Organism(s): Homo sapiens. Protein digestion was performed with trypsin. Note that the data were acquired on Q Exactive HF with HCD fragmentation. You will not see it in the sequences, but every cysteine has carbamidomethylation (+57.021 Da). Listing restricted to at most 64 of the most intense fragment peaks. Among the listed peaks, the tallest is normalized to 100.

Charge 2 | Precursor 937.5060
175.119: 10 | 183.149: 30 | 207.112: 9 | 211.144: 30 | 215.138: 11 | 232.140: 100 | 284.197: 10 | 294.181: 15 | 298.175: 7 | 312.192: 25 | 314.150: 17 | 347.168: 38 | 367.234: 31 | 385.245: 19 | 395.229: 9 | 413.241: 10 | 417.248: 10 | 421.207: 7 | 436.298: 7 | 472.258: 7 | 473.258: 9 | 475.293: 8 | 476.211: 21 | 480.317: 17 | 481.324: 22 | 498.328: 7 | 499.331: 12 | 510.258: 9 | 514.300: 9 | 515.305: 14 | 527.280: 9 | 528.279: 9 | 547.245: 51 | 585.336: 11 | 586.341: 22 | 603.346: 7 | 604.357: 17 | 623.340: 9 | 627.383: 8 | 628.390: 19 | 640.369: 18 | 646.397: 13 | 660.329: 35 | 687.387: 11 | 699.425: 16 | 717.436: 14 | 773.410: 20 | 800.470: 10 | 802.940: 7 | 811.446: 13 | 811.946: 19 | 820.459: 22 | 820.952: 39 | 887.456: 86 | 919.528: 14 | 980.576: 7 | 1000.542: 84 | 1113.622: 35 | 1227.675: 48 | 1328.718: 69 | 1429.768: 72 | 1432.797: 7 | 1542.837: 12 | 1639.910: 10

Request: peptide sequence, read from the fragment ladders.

Precursor: m/z 937.5060; charge: 2+; neutral mass: 1872.997 Da.

y ions, from the C-terminus, starting at water plus a proton (19.018):
y1 175.119: +156.101 = R
y2 232.140: +57.021 = G
y3 347.168: +115.028 = maybe D
y4 476.211: +129.043 = E
y5 547.245: +71.034 = A
y6 660.329: +113.084 = L/I
y7 773.410: +113.081 = L/I
y8 887.456: +114.046 = N
y9 1000.542: +113.086 = L/I
y10 1113.622: +113.080 = L/I
y11 1227.675: +114.053 = N
y12 1328.718: +101.043 = T
y13 1429.768: +101.050 = T
y14 1542.837: +113.069 = L/I
Gap from the last y ion to MH+: 331.17 = a gap that this step does not resolve

These steps get as far as [331.17 Da]LTTNLLNLLAE[115.028 Da]GR, leaving the gaps open. L = Leu or Ile.

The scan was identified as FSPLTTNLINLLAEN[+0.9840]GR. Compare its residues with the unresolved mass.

Gap 331.17 -> FSP (331.153)
Gap 115.028 -> N[+0.9840] (115.027)
The peptide's calculated mass is 1872.995 Da.

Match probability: 0.99
Fragment matches: 175.119 y1 | 232.140 y2 | 347.168 y3 | 476.211 y4 | 547.245 y5 | 660.329 y6 | 773.410 y7 | 887.456 y8 | 1000.542 y9 | 1113.622 y10 | 1227.675 y11 | 1328.718 y12 | 1429.768 y13 | 1542.837 y14 | 1639.910 y15 | 820.459 y15^2 | 811.446 y15-H2O^2 | 811.946 y15-NH3^2 | 314.150 b3-H2O | 528.279 b5-H2O | 207.112 a2 | 183.149 int PL-CO | 211.144 int PL | 215.138 int LT | 294.181 int PLT-H2O | 298.175 int SPL | 312.192 int PLT | 413.241 int PLTT | 527.280 int PLTTN | 640.369 int PLTTNL